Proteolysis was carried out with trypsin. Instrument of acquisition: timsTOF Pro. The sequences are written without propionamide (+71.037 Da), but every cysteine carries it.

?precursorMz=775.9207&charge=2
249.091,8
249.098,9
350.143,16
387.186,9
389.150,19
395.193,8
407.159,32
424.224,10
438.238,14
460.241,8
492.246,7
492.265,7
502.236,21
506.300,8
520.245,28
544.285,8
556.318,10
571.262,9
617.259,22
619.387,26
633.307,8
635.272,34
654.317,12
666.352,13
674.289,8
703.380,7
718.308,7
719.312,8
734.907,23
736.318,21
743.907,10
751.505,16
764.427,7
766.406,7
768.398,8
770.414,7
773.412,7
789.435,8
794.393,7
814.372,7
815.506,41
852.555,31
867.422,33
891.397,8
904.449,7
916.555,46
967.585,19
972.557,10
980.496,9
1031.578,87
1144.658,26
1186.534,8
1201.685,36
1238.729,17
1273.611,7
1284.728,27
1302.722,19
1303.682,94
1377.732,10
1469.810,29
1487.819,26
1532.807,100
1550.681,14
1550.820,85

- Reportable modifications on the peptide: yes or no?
  Yes, specifically oxidation on M2 and oxidation on M11.

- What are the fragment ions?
  506.300 y4 | 619.387 y5 | 815.506 y7 | 916.555 y8 | 1031.578 y9 | 1144.658 y10 | 1201.685 y11 | 1302.722 y12 | 249.091 b2 | 350.143 b3 | 407.159 b4 | 520.245 b5 | 635.272 b6 | 736.318 b7 | 751.505 y7-CH4SO | 852.555 y8-CH4SO | 967.585 y9-CH4SO | 1238.729 y12-CH4SO | 1284.728 y12-H2O | 389.150 b4-H2O | 502.236 b5-H2O | 617.259 b6-H2O | 718.308 b7-H2O | 1273.611 b12-H2O | 492.246 a5 | 1550.820 prec | 387.186 internal TGLD | 556.318 internal PVLM(ox)V

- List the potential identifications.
  TM(ox)TGLDTPVLM(ox)VIK
Match confidence: 99%

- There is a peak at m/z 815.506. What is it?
  That peak, m/z 815.506, is y7: the last 7 residues (PVLMVIK), charge 1+.

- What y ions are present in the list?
  y4, y5, y7, y8, y9, y10, y11 and y12.

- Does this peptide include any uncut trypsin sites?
  Zero.